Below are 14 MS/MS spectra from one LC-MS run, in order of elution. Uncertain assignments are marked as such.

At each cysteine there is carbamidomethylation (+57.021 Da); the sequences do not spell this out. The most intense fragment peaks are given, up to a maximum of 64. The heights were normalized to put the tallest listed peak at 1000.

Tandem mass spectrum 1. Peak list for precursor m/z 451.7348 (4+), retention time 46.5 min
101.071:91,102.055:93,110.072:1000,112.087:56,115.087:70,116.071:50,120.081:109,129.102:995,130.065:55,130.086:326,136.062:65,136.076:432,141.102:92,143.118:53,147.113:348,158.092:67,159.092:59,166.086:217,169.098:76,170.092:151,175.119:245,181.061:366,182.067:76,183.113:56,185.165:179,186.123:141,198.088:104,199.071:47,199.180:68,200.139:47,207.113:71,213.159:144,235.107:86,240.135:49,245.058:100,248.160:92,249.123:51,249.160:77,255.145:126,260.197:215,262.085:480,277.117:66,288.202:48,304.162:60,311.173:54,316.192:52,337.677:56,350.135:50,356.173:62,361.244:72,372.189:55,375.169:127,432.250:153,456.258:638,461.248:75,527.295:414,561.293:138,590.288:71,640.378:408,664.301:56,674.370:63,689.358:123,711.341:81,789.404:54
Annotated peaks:
* 147.113 = y_1 +K
* 260.197 = y_2 +L
* 316.192 = y_6²⁺
* 186.123 = b_2 +KG
* 711.341 = b_7
* 356.173 = b_7²⁺
* 129.102 = y_1-H2O
* 130.086 = y_1-NH3
* 169.098 = b_2-NH3
* 240.135 = b_3-NH3
* 120.081 = b_3-H2O²⁺
* 350.135 = int AYD
* 372.189 = int DAKG
* 102.055 = imm(E)
* 110.072 = imm(H)
* 136.076 = imm(Y)
Peptide: KGATSEHIAYDAKGDLK
Conf.: 90%
Elemental formula: C78H126N22O27 | Source protein: Receptor family ligand-binding protein (L490_1822, A0ABR4RCL6) | Neutral mass: 1802.910 Da

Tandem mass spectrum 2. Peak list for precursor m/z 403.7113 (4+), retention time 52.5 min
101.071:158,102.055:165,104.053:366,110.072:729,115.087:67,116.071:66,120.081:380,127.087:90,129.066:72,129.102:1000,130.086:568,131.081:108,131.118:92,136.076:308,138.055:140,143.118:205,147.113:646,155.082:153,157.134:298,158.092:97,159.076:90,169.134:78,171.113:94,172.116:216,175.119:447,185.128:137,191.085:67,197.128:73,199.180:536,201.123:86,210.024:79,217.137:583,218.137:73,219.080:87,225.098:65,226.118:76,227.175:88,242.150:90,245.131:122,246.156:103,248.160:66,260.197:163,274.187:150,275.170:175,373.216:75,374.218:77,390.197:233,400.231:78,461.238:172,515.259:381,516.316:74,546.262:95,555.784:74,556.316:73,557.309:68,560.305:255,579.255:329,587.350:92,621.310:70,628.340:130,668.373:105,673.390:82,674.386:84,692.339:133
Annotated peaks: nothing assigned
Peptide: no peptide assigned
Neutral mass: 1610.816 Da

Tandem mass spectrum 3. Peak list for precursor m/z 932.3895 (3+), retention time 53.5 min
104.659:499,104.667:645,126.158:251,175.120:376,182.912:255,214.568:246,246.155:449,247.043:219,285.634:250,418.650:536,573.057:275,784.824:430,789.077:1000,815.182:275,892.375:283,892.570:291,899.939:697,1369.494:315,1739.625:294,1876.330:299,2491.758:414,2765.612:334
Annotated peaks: nothing assigned
Peptide: unidentified
Neutral mass: 2794.147 Da

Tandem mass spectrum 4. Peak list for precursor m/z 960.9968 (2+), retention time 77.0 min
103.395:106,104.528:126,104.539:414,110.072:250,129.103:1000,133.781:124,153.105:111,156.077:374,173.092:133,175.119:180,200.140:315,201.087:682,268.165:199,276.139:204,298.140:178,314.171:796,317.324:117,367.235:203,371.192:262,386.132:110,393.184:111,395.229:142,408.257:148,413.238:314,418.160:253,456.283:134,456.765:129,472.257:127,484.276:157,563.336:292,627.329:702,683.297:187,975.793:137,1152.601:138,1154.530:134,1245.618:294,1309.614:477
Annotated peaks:
* 156.077 = y_1 +H
* 627.329 = y_5
* 1309.614 = y_13
* 201.087 = b_2 +EA
* 314.171 = b_3 +I
* 413.238 = b_4 +V
* 484.276 = b_5 +A
* 1245.618 = y_13-CH4SO
* 395.229 = b_4-H2O
* 173.092 = a_2
* 456.283 = a_5
* 200.140 = int AK
* 276.139 = int M(ox)K
* 298.140 = int PAE
* 472.257 = int PVM(ox)K
* 110.072 = imm(H)
Peptide: EAIVAKPAEAGAADPVM(ox)KH
Conf.: 90%
Elemental formula: C83H137N23O27S | Source protein: Lon protease (lon_2, A0ABR4R9Y2) | Neutral mass: 1919.979 Da

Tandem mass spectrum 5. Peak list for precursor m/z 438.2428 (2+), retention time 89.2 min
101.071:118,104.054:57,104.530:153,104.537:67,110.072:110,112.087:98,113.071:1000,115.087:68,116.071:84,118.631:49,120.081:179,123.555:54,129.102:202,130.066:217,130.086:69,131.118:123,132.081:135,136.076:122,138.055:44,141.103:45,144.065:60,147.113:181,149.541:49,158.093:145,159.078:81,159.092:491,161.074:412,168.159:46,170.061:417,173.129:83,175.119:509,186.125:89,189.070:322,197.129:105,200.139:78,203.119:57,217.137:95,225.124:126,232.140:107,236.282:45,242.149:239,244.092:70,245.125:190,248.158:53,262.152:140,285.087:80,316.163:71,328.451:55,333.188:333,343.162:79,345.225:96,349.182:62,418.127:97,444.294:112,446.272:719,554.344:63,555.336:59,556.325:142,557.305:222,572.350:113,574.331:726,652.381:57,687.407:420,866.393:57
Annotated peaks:
* 175.119 = y_1 +R
* 262.152 = y_2 +S
* 333.188 = y_3 +A
* 446.272 = y_4 +L
* 574.331 = y_5 +Q
* 189.070 = b_2 +GM
* 158.093 = y_1-NH3
* 245.125 = y_2-NH3
* 316.163 = y_3-NH3
* 556.325 = y_5-H2O
* 557.305 = y_5-NH3
* 161.074 = a_2
* 159.078 = int AS
* 242.149 = int IQ
* 101.071 = imm(Q)
* 104.054 = imm(M)
* 112.087 = imm(R-NH3)
Peptide: GMIQLASR
Conf.: 99%
Elemental formula: C36H66N12O11S | Source protein: Tyrosine--tRNA ligase (tyrS, Q7WFD0) | Neutral mass: 874.471 Da

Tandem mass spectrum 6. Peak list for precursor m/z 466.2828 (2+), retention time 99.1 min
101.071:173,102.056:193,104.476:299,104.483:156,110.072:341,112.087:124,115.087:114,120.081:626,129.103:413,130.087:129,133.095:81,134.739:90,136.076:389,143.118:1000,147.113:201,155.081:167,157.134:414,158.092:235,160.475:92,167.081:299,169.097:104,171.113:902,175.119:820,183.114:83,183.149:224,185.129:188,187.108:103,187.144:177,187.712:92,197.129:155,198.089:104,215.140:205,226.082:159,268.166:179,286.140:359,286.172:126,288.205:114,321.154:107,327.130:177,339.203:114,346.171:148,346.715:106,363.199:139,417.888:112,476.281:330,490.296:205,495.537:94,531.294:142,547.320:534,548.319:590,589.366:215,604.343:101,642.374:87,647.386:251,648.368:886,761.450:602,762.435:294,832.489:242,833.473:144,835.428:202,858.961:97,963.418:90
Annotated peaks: nothing assigned
Peptide: no reliable match
Neutral mass: 930.551 Da

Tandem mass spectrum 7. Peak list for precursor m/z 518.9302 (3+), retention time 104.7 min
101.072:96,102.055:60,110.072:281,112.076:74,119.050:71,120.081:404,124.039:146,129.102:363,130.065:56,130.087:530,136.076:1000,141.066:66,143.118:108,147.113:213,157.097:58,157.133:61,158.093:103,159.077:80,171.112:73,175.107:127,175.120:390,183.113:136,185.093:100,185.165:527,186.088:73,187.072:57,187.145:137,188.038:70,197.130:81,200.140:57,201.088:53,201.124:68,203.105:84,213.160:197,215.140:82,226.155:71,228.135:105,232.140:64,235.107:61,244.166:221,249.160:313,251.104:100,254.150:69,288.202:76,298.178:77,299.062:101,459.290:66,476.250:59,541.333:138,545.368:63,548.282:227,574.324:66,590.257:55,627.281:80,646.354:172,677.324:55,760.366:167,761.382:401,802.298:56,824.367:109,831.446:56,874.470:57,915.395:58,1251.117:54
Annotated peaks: nothing assigned
Peptide: unidentified
Neutral mass: 1553.769 Da

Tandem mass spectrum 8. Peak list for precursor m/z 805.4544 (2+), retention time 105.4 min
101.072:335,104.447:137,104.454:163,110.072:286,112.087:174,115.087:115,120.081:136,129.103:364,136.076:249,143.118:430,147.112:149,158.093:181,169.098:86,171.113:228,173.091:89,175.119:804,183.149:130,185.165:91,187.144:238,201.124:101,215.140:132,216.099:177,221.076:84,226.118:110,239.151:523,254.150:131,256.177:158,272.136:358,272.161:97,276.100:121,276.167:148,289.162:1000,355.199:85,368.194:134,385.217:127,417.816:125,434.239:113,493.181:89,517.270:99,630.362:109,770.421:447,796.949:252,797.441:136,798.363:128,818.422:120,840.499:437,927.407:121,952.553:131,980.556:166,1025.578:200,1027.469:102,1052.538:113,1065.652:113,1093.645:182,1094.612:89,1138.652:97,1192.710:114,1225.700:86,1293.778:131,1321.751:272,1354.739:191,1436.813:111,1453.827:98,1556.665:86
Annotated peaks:
* 175.119 = y_1 +R
* 289.162 = y_2 +N
* 517.270 = y_4 +VE
* 630.362 = y_5 +I
* 840.499 = y_7 +PI
* 1025.578 = y_9 +GQ
* 1138.652 = y_10 +L
* 1225.700 = y_11 +S
* 1354.739 = y_12 +E
* 256.177 = b_2 +VR
* 385.217 = b_3 +E
* 770.421 = b_7
* 434.239 = b_8²⁺ +P
* 980.556 = b_9 +I
* 1093.645 = b_10 +I
* 1192.710 = b_11 +V
* 1321.751 = b_12 +E
* 158.093 = y_1-NH3
* 272.136 = y_2-NH3
* 239.151 = b_2-NH3
* 368.194 = b_3-NH3
* 1065.652 = a_10
* 796.949 = prec-NH3²⁺
* 143.118 = int LG-CO
* 171.113 = int LG
* 201.124 = int SL
* 226.118 = int QP
* 101.072 = imm(Q)
* 112.087 = imm(R-NH3)
Peptide: VRESLGQPIIVENR
Conf.: 99%
Elemental formula: C69H120N22O22 | Source protein: Tripartite tricarboxylate transporter family receptor (L490_4267, A0ABR4RJ62) | Neutral mass: 1608.894 Da

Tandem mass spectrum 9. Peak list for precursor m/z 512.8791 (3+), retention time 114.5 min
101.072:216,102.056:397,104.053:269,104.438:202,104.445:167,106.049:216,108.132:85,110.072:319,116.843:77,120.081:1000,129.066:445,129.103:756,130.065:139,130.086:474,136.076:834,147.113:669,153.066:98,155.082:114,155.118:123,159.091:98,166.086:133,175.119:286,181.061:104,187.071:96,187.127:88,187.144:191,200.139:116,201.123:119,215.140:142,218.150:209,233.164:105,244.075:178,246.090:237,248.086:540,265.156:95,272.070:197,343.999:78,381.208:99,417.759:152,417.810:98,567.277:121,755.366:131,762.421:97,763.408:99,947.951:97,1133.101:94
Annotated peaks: nothing assigned
Peptide: no confident match
Neutral mass: 1535.615 Da

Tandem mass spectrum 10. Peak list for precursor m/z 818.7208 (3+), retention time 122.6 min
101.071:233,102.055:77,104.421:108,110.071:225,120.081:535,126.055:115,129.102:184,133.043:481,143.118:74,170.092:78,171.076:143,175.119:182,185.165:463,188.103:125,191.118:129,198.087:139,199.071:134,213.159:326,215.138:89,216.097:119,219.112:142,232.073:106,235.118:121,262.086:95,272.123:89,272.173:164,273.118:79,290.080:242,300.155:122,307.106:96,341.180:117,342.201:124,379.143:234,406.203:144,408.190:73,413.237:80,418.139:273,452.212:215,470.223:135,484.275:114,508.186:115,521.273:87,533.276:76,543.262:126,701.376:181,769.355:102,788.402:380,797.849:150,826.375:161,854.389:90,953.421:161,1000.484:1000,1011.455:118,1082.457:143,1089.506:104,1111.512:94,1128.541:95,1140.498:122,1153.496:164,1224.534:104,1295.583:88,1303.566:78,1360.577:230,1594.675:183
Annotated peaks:
* 175.119 = y_1 +R
* 406.203 = y_4 +SSG
* 543.262 = y_5 +H
* 769.355 = y_7 +PE
* 826.375 = y_8 +G
* 1011.455 = y_10 +GQ
* 1140.498 = y_11 +E
* 1303.566 = y_12 +Y
* 1360.577 = y_13 +G
* 1594.675 = y_15 +PH
* 797.849 = y_15²⁺
* 854.389 = y_16²⁺ +L
* 216.097 = b_2 +QS
* 273.118 = b_3 +G
* 1111.512 = y_21-NH3²⁺
* 198.087 = b_2-H2O
* 199.071 = b_2-NH3
* 470.223 = b_5-NH3
* 101.071 = a_1
* 188.103 = a_2
* 102.055 = imm(E)
* 110.071 = imm(H)
Peptide: QSGLTLM(ox)LPHGYEGQGPEHSSGR
Conf.: 99%
Elemental formula: C103H160N32O36S | Source protein: oxoglutarate dehydrogenase (succinyl-transferring) (sucA, A0ABR4RIU2) | Neutral mass: 2453.141 Da
Likely interfering peptide: LVEAAAESSEELM(ox)NK, charge 2, m/z 818.89; its peaks: b_2 213.159, b_3 342.201, y_3 408.190, b_4 413.237, b_5 484.275, y_4 521.273, y_8 953.421, y_9 1082.457, y_10 1153.496, y_11 1224.534

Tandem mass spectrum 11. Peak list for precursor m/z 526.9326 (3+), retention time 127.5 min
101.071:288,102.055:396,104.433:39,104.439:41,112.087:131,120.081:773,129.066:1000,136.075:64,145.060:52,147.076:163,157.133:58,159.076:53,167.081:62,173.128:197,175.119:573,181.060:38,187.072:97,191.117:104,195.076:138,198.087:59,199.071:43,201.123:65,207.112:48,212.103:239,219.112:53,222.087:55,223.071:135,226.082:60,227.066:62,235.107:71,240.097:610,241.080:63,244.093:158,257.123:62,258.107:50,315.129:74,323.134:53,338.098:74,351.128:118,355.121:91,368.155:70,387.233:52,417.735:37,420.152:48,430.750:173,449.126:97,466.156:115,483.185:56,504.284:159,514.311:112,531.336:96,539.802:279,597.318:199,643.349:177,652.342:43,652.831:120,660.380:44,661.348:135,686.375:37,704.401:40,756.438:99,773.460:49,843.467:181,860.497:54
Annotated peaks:
* 175.119 = y_1 +R
* 531.336 = y_4 +SLR
* 660.380 = y_5 +E
* 773.460 = y_6 +L
* 387.233 = y_6²⁺
* 860.497 = y_7 +S
* 430.750 = y_7²⁺
* 504.284 = y_8²⁺ +F
* 539.802 = y_9²⁺ +A
* 597.318 = y_10²⁺ +D
* 661.348 = y_11²⁺ +Q
* 258.107 = b_2 +EQ
* 514.311 = y_4-NH3
* 643.349 = y_5-NH3
* 756.438 = y_6-NH3
* 843.467 = y_7-NH3
* 652.342 = y_11-H2O²⁺
* 652.831 = y_11-NH3²⁺
* 240.097 = b_2-H2O
* 241.080 = b_2-NH3
* 368.155 = b_3-H2O
* 483.185 = b_4-H2O
* 102.055 = a_1
* 159.076 = int DA-CO
* 173.128 = int SL-CO
* 187.072 = int DA
* 191.117 = int AF-CO
* 201.123 = int SL
* 207.112 = int FS-CO
* 219.112 = int AF
* 235.107 = int FS
* 244.093 = int QD
* 257.123 = int QQ
* 315.129 = int QDA
* 101.071 = imm(Q)
* 112.087 = imm(R-NH3)
* 120.081 = imm(F)
Peptide: EQQDAFSLESLRR
Conf.: 99%
Elemental formula: C66H107N21O24 | Source protein: Acetyl-CoA C-acyltransferase (L490_4778, A0ABR4RIR6) | Neutral mass: 1577.776 Da

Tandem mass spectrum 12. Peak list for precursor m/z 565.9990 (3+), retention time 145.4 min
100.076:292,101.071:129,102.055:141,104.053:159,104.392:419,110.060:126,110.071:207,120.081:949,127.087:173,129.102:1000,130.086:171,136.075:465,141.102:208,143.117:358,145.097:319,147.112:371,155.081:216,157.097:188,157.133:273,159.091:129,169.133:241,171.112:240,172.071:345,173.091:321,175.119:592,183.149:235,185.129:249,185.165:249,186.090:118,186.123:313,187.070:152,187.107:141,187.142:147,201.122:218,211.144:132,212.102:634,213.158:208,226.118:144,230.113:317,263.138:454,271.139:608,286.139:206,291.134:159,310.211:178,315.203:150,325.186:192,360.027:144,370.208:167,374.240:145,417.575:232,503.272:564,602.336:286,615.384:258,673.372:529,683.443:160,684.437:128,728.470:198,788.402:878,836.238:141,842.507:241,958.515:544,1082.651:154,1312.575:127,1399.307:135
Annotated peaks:
* 147.112 = y_1 +K
* 374.240 = y_3 +VQ
* 683.443 = y_6 +PLV
* 1082.651 = y_10
* 157.097 = b_2 +VG
* 271.139 = b_3 +N
* 370.208 = b_4 +V
* 130.086 = y_1-NH3
* 129.102 = a_2
* 101.071 = imm(Q)
* 104.053 = imm(M)
Peptide: VGNVIMVGKDPLVVQK
Conf.: 90%
Elemental formula: C76H134N20O21S | Source protein: Elongation factor P (efp, Q7WLA9) | Neutral mass: 1694.975 Da

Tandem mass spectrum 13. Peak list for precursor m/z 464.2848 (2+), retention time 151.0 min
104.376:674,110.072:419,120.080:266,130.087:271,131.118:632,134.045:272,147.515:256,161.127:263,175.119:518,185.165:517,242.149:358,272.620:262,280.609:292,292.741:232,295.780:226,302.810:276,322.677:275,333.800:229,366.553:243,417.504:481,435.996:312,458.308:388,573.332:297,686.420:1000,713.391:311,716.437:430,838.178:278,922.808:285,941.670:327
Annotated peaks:
* 175.119 = y_1 +R
* 458.308 = y_4 +GIL
* 573.332 = y_5 +D
* 686.420 = y_6 +I
* 242.149 = b_2 +LQ
Peptide: LQIDGILR
Conf.: 85%
Elemental formula: C41H74N12O12 | Source protein: YceI-like domain protein (L490_3947, A0ABR4RA29) | Neutral mass: 926.555 Da

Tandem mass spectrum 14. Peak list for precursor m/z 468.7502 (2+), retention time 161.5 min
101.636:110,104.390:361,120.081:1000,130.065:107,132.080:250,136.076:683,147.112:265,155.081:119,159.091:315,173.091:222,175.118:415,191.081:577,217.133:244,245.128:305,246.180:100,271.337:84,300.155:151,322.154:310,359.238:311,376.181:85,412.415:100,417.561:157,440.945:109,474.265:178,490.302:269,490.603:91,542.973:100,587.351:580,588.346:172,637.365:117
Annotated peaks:
* 175.118 = y_1 +R
* 359.238 = y_3 +AL
* 474.265 = y_4 +D
* 587.351 = y_5 +I
* 322.154 = a_2
* 300.155 = int IDA
* 136.076 = imm(Y)
* 159.091 = imm(W)
Peptide: YWIDALR
Conf.: 80%
Neutral mass: 935.486 Da

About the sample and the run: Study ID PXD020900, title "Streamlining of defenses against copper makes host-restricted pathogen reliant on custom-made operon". Sampled organism(s): Bordetella bronchiseptica. Experimental condition: material: cells; medium: Stainer-Scholte medium. Digestion was done with trypsin. Run on Q Exactive.